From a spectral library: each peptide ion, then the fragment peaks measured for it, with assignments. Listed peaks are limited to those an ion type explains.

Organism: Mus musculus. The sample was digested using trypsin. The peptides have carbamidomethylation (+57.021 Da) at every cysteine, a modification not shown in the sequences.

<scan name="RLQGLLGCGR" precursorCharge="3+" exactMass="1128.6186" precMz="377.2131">
<moz>101.071 112.087 158.092 175.119 191.115 232.140 270.192 381.224 392.170 398.249 427.277 438.245 449.192 455.272 540.361 562.276 568.356</moz>
<i>143 60 106 343 67 109 95 1000 115 74 179 58 947 945 465 569 554</i>
<label>"immonium Q" "immonium R-NH3" "y1-NH3" "y1" "b3-NH3(2+)" "y2" "b2" "b3-NH3" "y3" "b3" "a4" "b4-NH3" "y4" "b4" "a5" "y5" "b5"</label>
</scan>
Conf.: 99%

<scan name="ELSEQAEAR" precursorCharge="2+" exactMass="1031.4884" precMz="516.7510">
<moz>102.055 175.119 189.086 199.070 215.139 217.081 225.123 243.134 246.156 278.646 312.155 343.656 345.140 357.186 375.196 429.206 446.235 557.270 574.294 685.329 703.333 790.367</moz>
<i>151 186 130 139 765 236 129 126 351 43 146 40 71 35 196 37 486 211 531 68 292 1000</i>
<label>"a1" "y1" "int(SE-CO)" "int(SE-H2O)" "a2" "int(SE)" "b2-H2O" "b2" "y2" "y5-H2O(2+)" "b3-H2O" "y6-NH3(2+)" "int(SEQ)" "y3-H2O" "y3" "y4-NH3" "y4" "y5-NH3" "y5" "y6-H2O" "y6" "y7"</label>
</scan>
Conf.: 99%

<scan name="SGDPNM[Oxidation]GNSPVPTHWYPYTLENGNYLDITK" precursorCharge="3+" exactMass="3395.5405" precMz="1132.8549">
<moz>110.072 129.102 130.087 136.076 147.112 159.091 184.108 212.103 233.128 248.161 260.087 261.122 336.167 344.160 359.139 361.246 362.171 471.178 476.271 522.245 530.204 554.218 589.353 600.212 601.194 604.295 617.236 618.223 685.309 752.420 772.269 789.275 811.899 820.910 859.286 866.459 876.313 923.490 1019.504 1037.528 1054.438 1055.413 1064.016 1072.438 1148.564 1149.541 1163.073 1166.570 1261.129 1279.666 1304.643 1380.694 1390.160 1543.768 1622.827 1640.816 1803.859</moz>
<i>273 224 117 188 114 108 77 458 131 368 142 130 211 155 178 195 103 111 244 217 111 127 124 112 78 114 110 226 365 102 93 131 78 214 99 103 137 295 83 376 111 121 139 198 152 106 451 424 197 312 109 286 183 119 126 1000 214</i>
<label>"immonium H" "y1-H2O" "y1-NH3" "immonium Y" "y1" "immonium W" "int(PN-CO)" "int(PN)" "int(YP-CO)" "y2" "b3" "int(YP)" "int(PTH)" "int(PYT-H2O)" "int(PNM[Oxidation])" "y3" "int(PYT)" "b5" "y4" "int(PTHW)" "int(PNM[Oxidation]GN)" "b6-CH4SO" "y5" "b6-H2O" "b6-NH3" "int(PYTLE)" "int(PNM[Oxidation]GNS)" "b6" "int(PTHWY)" "y6" "b8-NH3" "b8" "y14-H2O(2+)" "y14(2+)" "b9-NH3" "y7" "b9" "y8" "y9-H2O" "y9" "b11-H2O" "b11-NH3" "y17(2+)" "b11" "y10-H2O" "y10-NH3" "y19(2+)" "y10" "y21(2+)" "y11" "y22(2+)" "y12" "y24(2+)" "y13" "y14-H2O" "y14" "y15"</label>
</scan>
Conf.: 99%

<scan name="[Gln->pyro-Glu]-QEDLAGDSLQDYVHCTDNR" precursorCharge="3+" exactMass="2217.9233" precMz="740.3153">
<moz>101.071 110.071 112.087 136.076 173.129 175.119 201.123 229.118 241.081 242.149 244.092 260.087 272.135 289.161 313.113 331.123 356.109 401.666 441.197 444.210 469.192 505.234 514.170 540.230 590.246 645.766 654.276 665.264 710.816 711.324 754.331 802.324 811.841 831.844 840.356 875.875 901.393 1064.459 1179.483 1307.544</moz>
<i>154 193 86 384 255 511 351 102 207 115 173 172 83 863 135 93 589 144 808 87 605 210 99 120 93 168 129 518 134 148 371 1000 113 108 771 434 347 266 418 247</i>
<label>"immonium Q" "immonium H" "immonium R-NH3" "immonium Y" "int(SL-CO)" "y1" "int(SL)" "int(DL)" "b2" "int(LQ)" "int(QD)" "int(GDS)" "y2-NH3" "y2" "int(TDN-H2O)" "int(TDN)" "b3" "y6(2+)" "a4" "int(DSLQ)" "b4" "y4" "int(HCTD)" "b5" "y9(2+)" "y10-NH3(2+)" "y10(2+)" "y5" "y11(2+)" "y11(2+) 13C" "y12(2+)" "y6" "y13(2+)" "y14-NH3(2+)" "y14(2+)" "y15(2+)" "y7" "y8" "y9" "y10"</label>
</scan>
Conf.: 99%

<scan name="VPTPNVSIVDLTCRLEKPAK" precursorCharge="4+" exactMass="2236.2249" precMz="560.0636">
<moz>129.102 130.086 147.113 169.133 197.128 201.124 218.150 297.191 298.175 311.171 315.203 443.298 491.263 509.272 580.343 608.340 677.360 695.373 713.399 771.934 815.452</moz>
<i>588 167 374 93 126 262 139 141 119 297 1000 222 81 894 137 476 798 455 221 452 331</i>
<label>"y1-H2O" "y1-NH3" "y1" "a2" "b2" "y2-NH3" "y2" "y3-H2O" "b3" "int(PNV)" "y3" "y4" "b5-H2O" "b5" "a6" "b6" "b7-H2O" "b7" "y19(3+)" "y13(2+)" "y14(2+)"</label>
</scan>
Conf.: 95%